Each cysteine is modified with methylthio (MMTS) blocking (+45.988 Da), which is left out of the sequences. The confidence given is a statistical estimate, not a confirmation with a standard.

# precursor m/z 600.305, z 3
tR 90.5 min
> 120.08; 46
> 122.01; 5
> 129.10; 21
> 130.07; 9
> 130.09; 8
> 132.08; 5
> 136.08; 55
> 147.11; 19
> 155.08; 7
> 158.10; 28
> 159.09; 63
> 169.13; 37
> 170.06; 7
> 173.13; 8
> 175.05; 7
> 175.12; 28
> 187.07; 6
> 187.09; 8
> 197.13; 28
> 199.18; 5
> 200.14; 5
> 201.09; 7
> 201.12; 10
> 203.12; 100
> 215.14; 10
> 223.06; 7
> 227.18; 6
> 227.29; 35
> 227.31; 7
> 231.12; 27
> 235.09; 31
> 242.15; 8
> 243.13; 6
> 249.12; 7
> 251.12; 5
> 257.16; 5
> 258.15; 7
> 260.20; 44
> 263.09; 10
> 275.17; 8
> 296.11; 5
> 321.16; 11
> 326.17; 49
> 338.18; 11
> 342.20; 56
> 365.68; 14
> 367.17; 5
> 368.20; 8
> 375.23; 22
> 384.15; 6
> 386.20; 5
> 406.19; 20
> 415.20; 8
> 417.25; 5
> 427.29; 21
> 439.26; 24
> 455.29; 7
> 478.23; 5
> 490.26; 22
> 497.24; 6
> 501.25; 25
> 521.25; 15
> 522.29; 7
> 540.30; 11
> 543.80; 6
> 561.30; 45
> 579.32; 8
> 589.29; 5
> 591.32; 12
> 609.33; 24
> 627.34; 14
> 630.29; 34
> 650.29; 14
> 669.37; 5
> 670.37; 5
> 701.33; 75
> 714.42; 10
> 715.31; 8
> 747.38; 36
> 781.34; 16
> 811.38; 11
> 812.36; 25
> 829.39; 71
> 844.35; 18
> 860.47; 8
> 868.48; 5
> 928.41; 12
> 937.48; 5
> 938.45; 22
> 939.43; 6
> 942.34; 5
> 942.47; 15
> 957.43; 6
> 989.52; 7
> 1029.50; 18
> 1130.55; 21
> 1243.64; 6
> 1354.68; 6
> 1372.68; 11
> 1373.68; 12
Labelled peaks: 175.12 -> y1 +R, 338.18 -> y2 +Y, 501.25 -> y3 +Y, 630.29 -> y4 +E, 701.33 -> y5 +A, 829.39 -> y6 +Q, 415.20 -> y6²⁺, 942.47 -> y7 +I, 1029.50 -> y8 +S, 1130.55 -> y9 +T, 1243.64 -> y10 +L, 1372.68 -> y11 +E, 231.12 -> b2 +MV, 669.37 -> b6, 321.16 -> y2-NH3, 811.38 -> y6-H2O, 812.36 -> y6-NH3, 406.19 -> y6-H2O²⁺, 203.12 -> a2, 326.17 -> internal PVE, 342.20 -> internal VEL, 439.26 -> internal PVEL, 540.30 -> internal PVELT, 627.34 -> internal PVELTS, 136.08 -> imm Y, 1373.68 -> y11 iso1
Suggested sequence: MVPVELTSIQAEYYR
Posterior probability: 99%
PTMs: none
Chemical formula: C81H127N19O25S
Matched intensity: 43%
Backbone bonds with an ion: 12 of 14
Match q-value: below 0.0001

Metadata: The sample was taken from Arabidopsis thaliana. Experimental condition: strain: Col-0; material: seedlings, 7-day-old; extract: streptavidin pull-down of biotinylated proteins, on-bead trypsin digest. Protein cleavage by trypsin. Spectra from Orbitrap Exploris 480, fragmentation method HCD.